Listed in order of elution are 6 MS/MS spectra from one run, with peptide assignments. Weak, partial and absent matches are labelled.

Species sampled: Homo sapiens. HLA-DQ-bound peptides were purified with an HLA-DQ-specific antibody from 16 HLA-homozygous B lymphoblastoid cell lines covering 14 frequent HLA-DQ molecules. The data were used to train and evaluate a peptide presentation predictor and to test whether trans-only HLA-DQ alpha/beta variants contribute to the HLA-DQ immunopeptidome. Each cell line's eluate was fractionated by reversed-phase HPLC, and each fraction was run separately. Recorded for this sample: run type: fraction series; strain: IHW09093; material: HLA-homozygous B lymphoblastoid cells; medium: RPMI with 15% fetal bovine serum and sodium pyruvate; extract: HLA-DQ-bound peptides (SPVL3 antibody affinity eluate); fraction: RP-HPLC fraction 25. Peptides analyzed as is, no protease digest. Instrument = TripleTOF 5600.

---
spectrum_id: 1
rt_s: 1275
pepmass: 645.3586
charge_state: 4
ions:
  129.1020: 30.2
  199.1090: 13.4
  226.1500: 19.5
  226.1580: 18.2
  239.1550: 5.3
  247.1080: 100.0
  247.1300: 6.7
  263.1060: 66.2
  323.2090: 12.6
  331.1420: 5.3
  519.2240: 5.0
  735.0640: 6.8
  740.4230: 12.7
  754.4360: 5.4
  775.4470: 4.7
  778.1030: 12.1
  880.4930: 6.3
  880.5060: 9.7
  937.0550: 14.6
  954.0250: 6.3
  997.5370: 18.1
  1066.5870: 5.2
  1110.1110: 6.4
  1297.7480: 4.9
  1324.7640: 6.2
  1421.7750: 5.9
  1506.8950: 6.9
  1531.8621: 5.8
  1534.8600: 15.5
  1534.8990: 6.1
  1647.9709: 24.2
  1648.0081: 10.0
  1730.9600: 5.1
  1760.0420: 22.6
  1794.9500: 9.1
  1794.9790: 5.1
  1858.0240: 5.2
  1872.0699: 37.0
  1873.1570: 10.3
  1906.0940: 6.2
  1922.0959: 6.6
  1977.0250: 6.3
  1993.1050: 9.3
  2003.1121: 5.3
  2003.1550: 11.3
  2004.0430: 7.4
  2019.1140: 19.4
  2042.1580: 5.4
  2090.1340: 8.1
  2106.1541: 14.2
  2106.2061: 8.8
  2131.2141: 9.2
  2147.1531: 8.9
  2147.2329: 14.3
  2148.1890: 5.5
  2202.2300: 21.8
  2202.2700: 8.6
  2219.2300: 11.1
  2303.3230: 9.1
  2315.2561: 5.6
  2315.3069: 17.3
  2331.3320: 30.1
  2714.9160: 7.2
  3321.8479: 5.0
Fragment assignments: b2 at 226.1580, y2 at 247.1080, b3 at 323.2090, b20³⁺ at 740.4230, b14²⁺ at 775.4470, b21³⁺ at 778.1030, b16²⁺ at 880.5060, b17²⁺ at 937.0550, b20²⁺ at 1110.1110, b14-H2O at 1531.8621, b16 at 1760.0420, b18-NH3 at 2003.1121, b19 at 2148.1890, b20-NH3 at 2202.2300, b20 at 2219.2300, b21-NH3 at 2315.2561
Best hit: PKPPKPVSKMRMATPLLM(ox)QALPM
Reliability: weak
Competing matches: PKPPKPVSKMRMATPLLMQALPM(ox) (very weak)
Positional isomers that this scan does not fully resolve.

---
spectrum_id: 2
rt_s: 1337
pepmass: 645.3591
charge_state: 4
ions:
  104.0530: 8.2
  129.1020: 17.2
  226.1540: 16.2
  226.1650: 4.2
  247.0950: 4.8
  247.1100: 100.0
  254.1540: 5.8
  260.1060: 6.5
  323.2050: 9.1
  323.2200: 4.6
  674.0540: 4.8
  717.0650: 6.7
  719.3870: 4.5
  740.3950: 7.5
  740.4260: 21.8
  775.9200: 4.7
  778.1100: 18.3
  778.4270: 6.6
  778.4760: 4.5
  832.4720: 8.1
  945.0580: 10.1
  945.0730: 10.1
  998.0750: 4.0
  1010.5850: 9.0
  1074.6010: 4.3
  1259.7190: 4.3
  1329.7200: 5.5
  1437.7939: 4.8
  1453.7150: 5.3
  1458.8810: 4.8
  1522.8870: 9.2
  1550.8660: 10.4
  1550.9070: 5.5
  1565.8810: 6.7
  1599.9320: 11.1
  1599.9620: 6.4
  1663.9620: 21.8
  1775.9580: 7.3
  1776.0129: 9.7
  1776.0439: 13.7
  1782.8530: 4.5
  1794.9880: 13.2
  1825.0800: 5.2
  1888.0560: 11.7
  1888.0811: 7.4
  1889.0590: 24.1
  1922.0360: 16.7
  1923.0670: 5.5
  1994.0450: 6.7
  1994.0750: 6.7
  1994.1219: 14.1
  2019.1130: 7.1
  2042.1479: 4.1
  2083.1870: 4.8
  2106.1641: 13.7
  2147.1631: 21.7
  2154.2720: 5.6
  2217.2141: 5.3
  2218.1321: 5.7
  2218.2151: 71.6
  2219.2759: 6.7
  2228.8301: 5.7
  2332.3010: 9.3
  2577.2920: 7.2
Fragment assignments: imm(M) at 104.0530, b2 at 226.1540, y2 at 247.1100, b3 at 323.2050, b18³⁺ at 674.0540, b20³⁺ at 740.4260, b21³⁺ at 778.1100, b17²⁺ at 945.0580, b18²⁺ at 1010.5850, b19²⁺ at 1074.6010, b14 at 1565.8810, b16 at 1776.0129, b17 at 1889.0590, b21 at 2332.3010
Best hit: PKPPKPVSKM(ox)RMATPLLMQALPM
Reliability: weak
Competing matches: PKPPKPVSKMRM(ox)ATPLLMQALPM (weak)
Positional isomers that this scan does not fully resolve.

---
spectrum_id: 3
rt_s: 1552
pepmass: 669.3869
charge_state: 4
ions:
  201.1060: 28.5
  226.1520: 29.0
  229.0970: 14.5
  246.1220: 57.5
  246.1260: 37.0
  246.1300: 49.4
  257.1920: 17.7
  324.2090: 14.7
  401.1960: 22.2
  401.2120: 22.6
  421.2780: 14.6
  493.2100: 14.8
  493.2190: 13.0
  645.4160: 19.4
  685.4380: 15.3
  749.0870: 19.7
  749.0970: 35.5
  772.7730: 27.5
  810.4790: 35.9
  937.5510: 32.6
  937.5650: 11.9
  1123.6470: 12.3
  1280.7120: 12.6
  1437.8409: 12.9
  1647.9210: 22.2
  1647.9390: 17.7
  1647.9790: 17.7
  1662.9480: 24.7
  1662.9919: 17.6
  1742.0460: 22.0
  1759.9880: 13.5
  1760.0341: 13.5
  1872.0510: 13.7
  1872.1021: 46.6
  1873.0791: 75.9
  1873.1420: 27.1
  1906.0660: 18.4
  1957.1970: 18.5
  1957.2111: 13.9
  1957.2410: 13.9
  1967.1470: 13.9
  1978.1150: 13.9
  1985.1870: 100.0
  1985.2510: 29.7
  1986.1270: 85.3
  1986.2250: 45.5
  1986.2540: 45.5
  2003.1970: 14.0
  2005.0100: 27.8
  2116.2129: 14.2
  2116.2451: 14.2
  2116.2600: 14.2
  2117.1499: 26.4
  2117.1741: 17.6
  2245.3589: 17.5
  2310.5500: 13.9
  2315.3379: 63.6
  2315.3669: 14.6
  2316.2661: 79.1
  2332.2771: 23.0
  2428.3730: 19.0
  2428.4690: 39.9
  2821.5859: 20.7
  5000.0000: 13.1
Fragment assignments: y2 at 246.1260, b20³⁺ at 749.0970, b21³⁺ at 772.7730, b22³⁺ at 810.4790, b15 at 1662.9480, b16 at 1759.9880, b17 at 1873.0791, b19 at 2117.1741, b21 at 2316.2661
Best hit: LPKPPKPVSKMRMATPLLMQALPM-(amid)
Reliability: strong

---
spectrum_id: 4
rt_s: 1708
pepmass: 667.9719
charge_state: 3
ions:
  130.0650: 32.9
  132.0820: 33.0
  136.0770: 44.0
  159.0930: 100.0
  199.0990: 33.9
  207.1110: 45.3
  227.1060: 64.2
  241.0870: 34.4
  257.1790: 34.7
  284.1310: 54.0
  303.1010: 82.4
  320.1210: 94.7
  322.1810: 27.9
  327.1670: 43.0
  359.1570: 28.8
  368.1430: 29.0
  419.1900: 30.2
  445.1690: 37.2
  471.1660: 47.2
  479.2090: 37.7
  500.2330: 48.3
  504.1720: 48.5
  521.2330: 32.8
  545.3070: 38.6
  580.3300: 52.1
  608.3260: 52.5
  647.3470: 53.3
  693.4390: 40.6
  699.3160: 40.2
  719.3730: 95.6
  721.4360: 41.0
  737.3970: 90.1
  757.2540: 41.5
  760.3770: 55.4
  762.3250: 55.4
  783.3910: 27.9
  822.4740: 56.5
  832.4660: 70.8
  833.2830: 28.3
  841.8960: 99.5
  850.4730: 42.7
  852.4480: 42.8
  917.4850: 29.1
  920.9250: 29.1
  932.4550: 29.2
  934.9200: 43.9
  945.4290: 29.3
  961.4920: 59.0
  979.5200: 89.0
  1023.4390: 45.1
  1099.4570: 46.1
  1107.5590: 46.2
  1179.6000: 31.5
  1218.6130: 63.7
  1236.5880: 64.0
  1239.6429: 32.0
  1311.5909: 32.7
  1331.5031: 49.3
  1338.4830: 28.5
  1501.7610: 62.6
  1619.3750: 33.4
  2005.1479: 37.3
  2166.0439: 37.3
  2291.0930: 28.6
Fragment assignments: imm(Y) at 136.0770, imm(W) at 159.0930, b2 at 227.1060, y2 at 320.1210, internal IEQE at 500.2330, b6-H2O at 719.3730, b13²⁺ at 760.3770, b14²⁺ at 841.8960, b7 at 850.4730, b15²⁺ at 934.9200, b8-H2O at 961.4920, b9 at 1107.5590, b10-H2O at 1218.6130, b10 at 1236.5880
Best hit: EPRAPWIEQEGPEYWD
Reliability: strong

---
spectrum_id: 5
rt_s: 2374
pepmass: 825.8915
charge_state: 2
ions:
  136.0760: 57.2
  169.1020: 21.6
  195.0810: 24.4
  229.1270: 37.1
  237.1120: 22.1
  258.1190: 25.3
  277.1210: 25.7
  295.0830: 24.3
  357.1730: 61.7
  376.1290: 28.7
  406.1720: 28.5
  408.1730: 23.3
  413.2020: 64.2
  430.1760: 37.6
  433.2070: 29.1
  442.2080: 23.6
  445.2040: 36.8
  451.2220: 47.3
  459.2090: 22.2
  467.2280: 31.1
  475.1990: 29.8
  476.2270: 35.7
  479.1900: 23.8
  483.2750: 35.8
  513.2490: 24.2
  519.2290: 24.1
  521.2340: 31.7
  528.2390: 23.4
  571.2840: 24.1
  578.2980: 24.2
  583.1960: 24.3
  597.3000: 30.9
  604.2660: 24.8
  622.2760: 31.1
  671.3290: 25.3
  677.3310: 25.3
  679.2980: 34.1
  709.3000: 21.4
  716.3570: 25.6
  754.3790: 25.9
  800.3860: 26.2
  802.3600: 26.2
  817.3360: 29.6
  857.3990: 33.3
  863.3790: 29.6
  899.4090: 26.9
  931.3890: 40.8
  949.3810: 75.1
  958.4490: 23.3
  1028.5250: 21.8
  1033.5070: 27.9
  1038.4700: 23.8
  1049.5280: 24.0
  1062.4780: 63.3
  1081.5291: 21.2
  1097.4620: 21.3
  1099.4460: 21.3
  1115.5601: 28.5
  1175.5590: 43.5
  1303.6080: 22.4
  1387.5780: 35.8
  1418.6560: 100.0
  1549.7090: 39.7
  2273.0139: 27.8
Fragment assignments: imm(Y) at 136.0760, y4-NH3 at 459.2090, y4 at 476.2270, b5 at 604.2660, b8-H2O at 931.3890, b8 at 949.3810, b9 at 1062.4780, b10 at 1175.5590, b11 at 1303.6080, b12 at 1418.6560
Best hit: YPEDVSEELIQDIT
Reliability: strong

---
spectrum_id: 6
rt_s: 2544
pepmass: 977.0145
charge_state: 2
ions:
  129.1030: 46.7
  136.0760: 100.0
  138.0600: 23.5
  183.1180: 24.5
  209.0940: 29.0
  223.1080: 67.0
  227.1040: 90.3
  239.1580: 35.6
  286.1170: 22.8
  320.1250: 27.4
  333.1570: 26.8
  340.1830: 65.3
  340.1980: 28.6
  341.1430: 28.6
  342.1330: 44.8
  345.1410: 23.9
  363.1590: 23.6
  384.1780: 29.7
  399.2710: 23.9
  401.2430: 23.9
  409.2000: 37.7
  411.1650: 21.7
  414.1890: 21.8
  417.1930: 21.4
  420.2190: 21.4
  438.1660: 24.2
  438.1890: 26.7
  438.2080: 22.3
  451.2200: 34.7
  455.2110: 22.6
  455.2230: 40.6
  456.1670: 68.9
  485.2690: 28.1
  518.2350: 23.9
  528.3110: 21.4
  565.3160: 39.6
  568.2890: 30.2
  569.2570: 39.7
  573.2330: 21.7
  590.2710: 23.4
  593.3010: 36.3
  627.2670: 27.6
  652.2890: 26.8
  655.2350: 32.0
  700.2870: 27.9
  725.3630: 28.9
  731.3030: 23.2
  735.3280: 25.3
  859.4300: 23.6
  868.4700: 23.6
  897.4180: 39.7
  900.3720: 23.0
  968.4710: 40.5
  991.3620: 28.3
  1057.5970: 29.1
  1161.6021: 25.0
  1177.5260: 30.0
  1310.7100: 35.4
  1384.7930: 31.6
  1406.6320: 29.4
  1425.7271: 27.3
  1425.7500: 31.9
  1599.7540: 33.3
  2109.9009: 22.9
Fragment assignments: b4-H2O at 438.1660, b4 at 456.1670, y5 at 528.3110, b5 at 569.2570, b6-H2O at 652.2890, b8 at 897.4180, b9 at 968.4710, b12 at 1310.7100, y13 at 1384.7930, b13 at 1425.7271
Best hit: DPDQITNIAKTIDPELLG
Reliability: strong